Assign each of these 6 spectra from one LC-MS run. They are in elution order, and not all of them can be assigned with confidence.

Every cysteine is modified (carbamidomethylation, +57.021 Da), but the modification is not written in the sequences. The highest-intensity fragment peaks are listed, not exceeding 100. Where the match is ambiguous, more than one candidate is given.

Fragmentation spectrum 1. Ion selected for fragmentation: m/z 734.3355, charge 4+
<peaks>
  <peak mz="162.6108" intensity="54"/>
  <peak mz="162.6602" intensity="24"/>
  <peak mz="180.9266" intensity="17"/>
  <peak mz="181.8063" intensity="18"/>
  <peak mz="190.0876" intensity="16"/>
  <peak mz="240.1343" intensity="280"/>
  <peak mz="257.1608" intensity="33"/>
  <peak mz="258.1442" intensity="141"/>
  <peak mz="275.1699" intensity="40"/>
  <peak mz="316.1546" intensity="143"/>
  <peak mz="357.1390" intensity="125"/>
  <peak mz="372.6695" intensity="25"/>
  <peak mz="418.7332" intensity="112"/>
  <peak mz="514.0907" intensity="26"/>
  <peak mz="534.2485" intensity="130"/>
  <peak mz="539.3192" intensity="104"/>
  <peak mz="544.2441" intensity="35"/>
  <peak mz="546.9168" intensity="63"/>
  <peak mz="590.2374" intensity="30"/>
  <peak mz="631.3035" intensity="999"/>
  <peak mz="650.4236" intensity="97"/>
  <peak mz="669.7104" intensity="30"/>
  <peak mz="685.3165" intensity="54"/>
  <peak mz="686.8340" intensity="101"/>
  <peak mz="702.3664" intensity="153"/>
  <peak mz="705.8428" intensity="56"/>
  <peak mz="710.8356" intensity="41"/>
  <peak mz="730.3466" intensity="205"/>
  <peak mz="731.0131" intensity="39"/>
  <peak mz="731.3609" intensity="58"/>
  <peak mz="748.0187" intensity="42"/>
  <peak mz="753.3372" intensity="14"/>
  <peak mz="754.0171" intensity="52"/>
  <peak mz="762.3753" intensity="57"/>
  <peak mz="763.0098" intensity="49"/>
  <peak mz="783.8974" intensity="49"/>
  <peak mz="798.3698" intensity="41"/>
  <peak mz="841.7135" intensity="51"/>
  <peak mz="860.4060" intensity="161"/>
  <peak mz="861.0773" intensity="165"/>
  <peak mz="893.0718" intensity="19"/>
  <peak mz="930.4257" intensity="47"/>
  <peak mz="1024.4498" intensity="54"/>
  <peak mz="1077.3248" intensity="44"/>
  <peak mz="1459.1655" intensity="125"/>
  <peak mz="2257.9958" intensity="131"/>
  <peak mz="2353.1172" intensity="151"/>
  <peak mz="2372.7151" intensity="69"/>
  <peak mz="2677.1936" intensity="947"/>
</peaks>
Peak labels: 275.1699 y(2) +QK, 534.2485 y(5) +SGD, 631.3035 y(6) +P, 316.1546 y(6)^2+, 2677.1936 y(23), 893.0718 y(23)^3+, 258.1442 b(2) +EK, 257.1608 y(2)-H2O, 2353.1172 y(21)-H3PO4, 240.1343 b(2)-H2O, 357.1390 internal PSGD
Putative IDs:
- EKPES[+79.9663]PVEEKQQEEKEEAVPSGDQK - 60%

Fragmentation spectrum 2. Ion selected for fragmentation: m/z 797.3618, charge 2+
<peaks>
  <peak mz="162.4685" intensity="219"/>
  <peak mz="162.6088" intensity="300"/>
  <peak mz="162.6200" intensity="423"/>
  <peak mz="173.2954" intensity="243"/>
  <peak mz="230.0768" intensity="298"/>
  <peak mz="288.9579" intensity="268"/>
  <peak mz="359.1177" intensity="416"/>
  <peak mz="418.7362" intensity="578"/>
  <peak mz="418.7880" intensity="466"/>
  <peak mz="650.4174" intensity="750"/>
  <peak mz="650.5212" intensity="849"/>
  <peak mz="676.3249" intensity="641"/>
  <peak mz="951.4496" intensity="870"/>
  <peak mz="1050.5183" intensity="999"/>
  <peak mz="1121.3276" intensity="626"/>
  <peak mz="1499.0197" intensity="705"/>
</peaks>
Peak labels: 676.3249 y(7), 951.4496 y(9) +QF, 1050.5183 y(10) +V, 230.0768 b(2) +ND, 359.1177 b(3) +E
Putative IDs:
- NDEGQVQFDASGQAK - 90%
Formula: C65H100N20O27
Protein match: Major vault protein (LOC113043857, A0A6P6JHS5)
Residues: 72-86

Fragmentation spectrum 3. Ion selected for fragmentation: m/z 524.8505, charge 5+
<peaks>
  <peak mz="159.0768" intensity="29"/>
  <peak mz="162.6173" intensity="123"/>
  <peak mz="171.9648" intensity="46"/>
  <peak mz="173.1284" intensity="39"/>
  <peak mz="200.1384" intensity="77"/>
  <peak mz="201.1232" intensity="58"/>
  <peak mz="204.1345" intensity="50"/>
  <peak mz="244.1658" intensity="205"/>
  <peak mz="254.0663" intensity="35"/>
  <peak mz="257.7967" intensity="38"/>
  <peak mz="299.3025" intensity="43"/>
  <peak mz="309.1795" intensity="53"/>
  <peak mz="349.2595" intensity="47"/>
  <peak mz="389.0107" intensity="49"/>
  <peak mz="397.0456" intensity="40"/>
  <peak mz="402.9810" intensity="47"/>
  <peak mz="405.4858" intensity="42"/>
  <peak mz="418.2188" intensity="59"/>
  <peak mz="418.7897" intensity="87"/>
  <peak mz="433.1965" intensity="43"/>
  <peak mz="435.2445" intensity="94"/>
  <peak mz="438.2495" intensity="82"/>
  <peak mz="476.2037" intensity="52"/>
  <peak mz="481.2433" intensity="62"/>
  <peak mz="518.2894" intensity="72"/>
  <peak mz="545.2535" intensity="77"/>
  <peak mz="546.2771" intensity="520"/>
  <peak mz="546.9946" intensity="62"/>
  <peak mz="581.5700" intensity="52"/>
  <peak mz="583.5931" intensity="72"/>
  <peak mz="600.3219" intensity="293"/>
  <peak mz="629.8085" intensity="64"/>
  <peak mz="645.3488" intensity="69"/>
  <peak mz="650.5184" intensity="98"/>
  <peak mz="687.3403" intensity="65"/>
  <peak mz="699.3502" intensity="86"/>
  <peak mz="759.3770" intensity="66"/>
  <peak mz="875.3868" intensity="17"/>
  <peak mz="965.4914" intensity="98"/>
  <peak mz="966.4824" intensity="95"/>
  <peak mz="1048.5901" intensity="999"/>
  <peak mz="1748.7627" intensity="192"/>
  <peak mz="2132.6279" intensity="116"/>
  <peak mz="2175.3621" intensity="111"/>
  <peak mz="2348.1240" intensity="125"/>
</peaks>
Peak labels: 244.1658 y(2) +PK, 629.8085 y(10)^2+, 545.2535 y(13)^3+ +MED, 1748.7627 y(14) +D, 583.5931 y(14)^3+, 418.2188 b(4), 546.2771 b(5) +Q, 645.3488 b(6) +V, 759.3770 b(7) +N
Putative IDs:
- FRGGQVNLDMEDHRDEDFSKPK - 90%
Formula: C111H170N34O38S
Protein match: NSFL1 cofactor p47 (nsfl1c, A0A6P6MNB7)
Residues: 227-248

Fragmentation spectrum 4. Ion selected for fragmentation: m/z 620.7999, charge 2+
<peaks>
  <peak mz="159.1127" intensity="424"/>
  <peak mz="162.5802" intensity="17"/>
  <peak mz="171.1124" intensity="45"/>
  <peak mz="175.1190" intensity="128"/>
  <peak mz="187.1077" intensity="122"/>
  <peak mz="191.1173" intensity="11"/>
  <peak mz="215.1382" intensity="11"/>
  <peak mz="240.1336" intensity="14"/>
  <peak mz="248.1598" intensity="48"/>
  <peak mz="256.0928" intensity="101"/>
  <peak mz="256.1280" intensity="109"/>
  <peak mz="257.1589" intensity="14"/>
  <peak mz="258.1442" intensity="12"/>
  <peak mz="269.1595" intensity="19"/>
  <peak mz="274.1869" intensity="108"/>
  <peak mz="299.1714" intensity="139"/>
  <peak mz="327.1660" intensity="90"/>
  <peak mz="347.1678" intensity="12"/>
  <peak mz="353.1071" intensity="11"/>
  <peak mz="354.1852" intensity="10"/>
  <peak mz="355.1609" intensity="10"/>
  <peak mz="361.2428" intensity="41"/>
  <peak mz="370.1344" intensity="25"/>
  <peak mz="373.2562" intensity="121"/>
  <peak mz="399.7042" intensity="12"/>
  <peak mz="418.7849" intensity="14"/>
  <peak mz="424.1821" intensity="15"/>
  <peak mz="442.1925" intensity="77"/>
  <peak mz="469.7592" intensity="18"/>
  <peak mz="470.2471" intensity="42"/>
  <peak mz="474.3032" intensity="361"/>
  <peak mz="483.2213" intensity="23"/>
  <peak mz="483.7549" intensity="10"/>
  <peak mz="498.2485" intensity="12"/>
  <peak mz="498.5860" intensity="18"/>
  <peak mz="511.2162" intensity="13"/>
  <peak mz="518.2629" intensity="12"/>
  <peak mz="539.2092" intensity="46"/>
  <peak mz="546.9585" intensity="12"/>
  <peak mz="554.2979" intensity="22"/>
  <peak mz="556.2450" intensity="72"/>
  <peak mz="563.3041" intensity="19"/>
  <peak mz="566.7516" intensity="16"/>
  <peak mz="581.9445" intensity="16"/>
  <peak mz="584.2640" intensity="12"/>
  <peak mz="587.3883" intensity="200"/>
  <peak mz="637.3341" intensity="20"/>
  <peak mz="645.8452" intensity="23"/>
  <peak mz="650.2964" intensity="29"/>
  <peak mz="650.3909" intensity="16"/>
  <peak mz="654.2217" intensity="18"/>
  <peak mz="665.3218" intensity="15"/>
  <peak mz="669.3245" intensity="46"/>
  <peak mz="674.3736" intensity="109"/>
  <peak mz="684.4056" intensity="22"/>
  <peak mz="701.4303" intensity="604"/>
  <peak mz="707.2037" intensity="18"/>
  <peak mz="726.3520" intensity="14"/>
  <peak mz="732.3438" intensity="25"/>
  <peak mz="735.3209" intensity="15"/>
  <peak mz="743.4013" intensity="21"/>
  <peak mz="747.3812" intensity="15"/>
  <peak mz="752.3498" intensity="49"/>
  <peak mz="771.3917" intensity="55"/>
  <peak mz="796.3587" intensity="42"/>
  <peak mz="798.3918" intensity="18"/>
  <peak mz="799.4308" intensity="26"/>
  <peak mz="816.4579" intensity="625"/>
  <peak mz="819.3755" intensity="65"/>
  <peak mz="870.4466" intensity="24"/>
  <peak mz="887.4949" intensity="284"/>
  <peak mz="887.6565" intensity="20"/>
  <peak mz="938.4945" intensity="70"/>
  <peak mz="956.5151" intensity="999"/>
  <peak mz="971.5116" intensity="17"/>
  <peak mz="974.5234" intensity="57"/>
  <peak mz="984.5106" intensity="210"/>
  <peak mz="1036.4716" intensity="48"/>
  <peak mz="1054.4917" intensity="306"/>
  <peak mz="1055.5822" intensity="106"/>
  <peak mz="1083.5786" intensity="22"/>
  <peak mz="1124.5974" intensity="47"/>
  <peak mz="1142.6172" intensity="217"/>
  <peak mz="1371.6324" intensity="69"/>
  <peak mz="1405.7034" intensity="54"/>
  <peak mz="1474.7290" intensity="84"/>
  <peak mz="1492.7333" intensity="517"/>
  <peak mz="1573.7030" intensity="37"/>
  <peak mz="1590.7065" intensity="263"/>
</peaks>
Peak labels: 175.1190 y(1) +R, 274.1869 y(2) +V, 373.2562 y(3) +V, 474.3032 y(4) +T, 587.3883 y(5) +L, 701.4303 y(6) +N, 816.4579 y(7) +D, 887.4949 y(8) +A, 1054.4917 y(9) +S[+79.9663], 187.1077 b(2) +SV, 257.1589 y(2)-NH3, 684.4056 y(6)-NH3, 799.4308 y(7)-NH3, 956.5151 y(9)-H3PO4, 1055.5822 y(10)-H3PO4, 256.1280 b(3)-H3PO4, 327.1660 b(4)-H3PO4, 442.1925 b(5)-H3PO4, 669.3245 b(7)-H3PO4, 159.1127 a(2), 215.1382 internal LT
Putative IDs:
- SVS[+79.9663]ADNLTVVR - 99%
Formula: C48H86N15O21P

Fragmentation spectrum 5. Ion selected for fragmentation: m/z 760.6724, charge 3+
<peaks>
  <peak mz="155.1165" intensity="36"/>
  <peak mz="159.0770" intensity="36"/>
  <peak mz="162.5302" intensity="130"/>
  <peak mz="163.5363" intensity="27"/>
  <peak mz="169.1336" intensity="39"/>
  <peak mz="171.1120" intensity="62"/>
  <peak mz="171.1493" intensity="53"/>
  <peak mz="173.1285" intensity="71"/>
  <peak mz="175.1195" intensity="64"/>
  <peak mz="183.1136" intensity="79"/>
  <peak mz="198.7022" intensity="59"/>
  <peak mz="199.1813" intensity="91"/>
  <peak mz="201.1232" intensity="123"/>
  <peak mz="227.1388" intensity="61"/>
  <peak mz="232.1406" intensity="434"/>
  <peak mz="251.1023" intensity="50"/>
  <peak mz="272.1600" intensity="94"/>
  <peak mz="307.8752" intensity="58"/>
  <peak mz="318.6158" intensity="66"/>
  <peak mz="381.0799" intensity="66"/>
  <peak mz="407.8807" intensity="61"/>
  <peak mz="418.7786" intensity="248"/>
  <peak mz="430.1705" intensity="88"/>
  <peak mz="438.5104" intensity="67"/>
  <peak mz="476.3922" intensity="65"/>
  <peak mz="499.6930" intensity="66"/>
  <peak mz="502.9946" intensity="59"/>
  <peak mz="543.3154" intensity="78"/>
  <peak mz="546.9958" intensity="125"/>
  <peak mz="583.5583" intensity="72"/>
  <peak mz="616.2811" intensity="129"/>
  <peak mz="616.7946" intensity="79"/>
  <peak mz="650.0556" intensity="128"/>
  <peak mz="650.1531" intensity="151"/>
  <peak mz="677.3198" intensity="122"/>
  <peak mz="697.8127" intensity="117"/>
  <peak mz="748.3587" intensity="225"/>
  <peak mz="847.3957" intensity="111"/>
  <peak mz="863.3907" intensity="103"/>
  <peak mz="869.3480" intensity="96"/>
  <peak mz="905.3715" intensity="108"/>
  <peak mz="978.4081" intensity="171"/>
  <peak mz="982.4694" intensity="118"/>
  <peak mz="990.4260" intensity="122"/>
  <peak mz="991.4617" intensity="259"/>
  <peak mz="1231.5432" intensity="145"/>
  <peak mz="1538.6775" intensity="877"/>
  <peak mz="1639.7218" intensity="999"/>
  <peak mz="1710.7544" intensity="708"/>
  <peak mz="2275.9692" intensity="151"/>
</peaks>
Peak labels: 175.1195 y(1) +R, 232.1406 y(2) +G, 677.3198 y(6), 748.3587 y(7) +A, 863.3907 y(8) +D, 978.4081 y(9) +D, 869.3480 y(16)^2+, 201.1232 b(2) +VT, 543.3154 b(6), 1231.5432 y(12)-H3PO4, 616.2811 y(12)-H3PO4^2+, 697.8127 y(13)-H3PO4^2+, 1538.6775 y(15)-H3PO4, 1639.7218 y(16)-H3PO4, 1710.7544 y(17)-H3PO4, 991.4617 y(20)-H3PO4^2+, 183.1136 b(2)-H2O, 173.1285 a(2), 159.0770 internal TG, 171.1120 internal GL, 251.1023 internal SY, 272.1600 internal TGL
Putative IDs:
- VTTGLATGSYAS[+79.9663]LDDASDKDGR - 99%
Formula: C90H147N26O41P
Protein match: CLIP-associating protein 2-like isoform X1 (LOC113062095, A0A6P6LSG5)
Residues: 620-641

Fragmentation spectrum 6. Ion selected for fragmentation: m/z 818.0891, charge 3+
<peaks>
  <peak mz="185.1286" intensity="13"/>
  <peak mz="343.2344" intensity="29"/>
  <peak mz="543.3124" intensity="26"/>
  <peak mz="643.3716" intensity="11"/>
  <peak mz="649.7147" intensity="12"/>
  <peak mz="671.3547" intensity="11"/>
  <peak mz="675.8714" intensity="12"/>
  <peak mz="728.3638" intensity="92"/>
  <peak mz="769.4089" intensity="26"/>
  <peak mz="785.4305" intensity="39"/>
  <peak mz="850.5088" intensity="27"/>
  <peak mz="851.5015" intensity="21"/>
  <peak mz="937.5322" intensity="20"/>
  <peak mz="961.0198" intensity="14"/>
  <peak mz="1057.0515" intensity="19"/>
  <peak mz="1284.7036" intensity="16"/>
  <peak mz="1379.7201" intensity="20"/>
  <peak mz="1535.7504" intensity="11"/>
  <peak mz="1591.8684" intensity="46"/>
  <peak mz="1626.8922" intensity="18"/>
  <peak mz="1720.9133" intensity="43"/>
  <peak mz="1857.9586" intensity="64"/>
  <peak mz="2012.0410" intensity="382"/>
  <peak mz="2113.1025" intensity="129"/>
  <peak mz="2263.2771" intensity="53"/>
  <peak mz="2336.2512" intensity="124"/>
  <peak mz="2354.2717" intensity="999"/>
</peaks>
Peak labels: 343.2344 b(3) +KLT, 643.3716 b(12)^2+, 1626.8922 b(15) +LID, 728.3638 y(6)-H3PO4, 675.8714 y(12)-H3PO4^2+, 1591.8684 y(14)-H3PO4, 1720.9133 y(15)-H3PO4, 1857.9586 y(16)-H3PO4, 2012.0410 y(18)-H3PO4, 2113.1025 y(19)-H3PO4, 1057.0515 y(19)-H3PO4^2+, 785.4305 parent-H3PO4^3+
Putative IDs:
- KLTPGHELQPLALIDARPCS[+79.9663]R - 90%
Formula: C103H175N32O33PS

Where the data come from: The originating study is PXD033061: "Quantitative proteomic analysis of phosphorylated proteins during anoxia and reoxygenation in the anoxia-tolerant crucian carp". Derived from Carassius carassius. Brain tissue lysed, acetone-precipitated, reduced, alkylated and trypsin-digested; phosphopeptides enriched on TiO2; nano-LC C18 50 cm, 180 min gradient; Q Exactive data-dependent top-10 HCD, label-free quantitation. Experimental condition: material: brain; extract: phosphopeptides (TiO2 enrichment). Proteolysis was carried out with trypsin. Measured on Q Exactive.